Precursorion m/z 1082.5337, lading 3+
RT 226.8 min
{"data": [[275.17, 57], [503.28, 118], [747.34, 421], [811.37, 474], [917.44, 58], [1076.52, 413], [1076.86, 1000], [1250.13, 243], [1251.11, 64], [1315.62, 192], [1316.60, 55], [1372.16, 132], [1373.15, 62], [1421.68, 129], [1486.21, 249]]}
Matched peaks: 275.17 (y2), 503.28 (y4), 1250.13 (y22++), 747.34 (b6), 811.37 (b14++), 917.44 (b16++), 1315.62 (b23++), 1372.16 (b24++), 1421.68 (b25++), 1486.21 (b26++), 1076.52 (p-H2O+++), 1076.86 (p-NH3+++)
Sequence: QRFEADARQEAFGDLVQASFYEAIVEQK
Certainty: fairly confident, 90%
Not ruled out: -
Theoretical neutral mass: 3244.5789 Da; Error: +0.1 ppm; Bonds covered: 7 of 27; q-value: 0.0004; From protein: Trigger factor (tig, Q88KJ1); Protein positions: 56-83; Taxon: Pseudomonas putida

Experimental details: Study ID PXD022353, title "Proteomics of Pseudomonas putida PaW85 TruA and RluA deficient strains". Biological source: Pseudomonas putida KT2440. Cells grown in M9 glucose + casamino acids to mid-log (OD580 ~1.0); whole-cell proteome trypsin digested; label-free LC-MS/MS on Agilent 1200 nanoLC with LTQ Orbitrap XL; MaxQuant/Perseus quantification. Sample conditions: strain: PaW85 (KT2440 isogenic); material: whole cells; genotype: truA deletion; medium: M9 glucose + casamino acids; time: mid-log phase. Peptides were generated by digestion with trypsin. Acquisition was done on LTQ Orbitrap XL.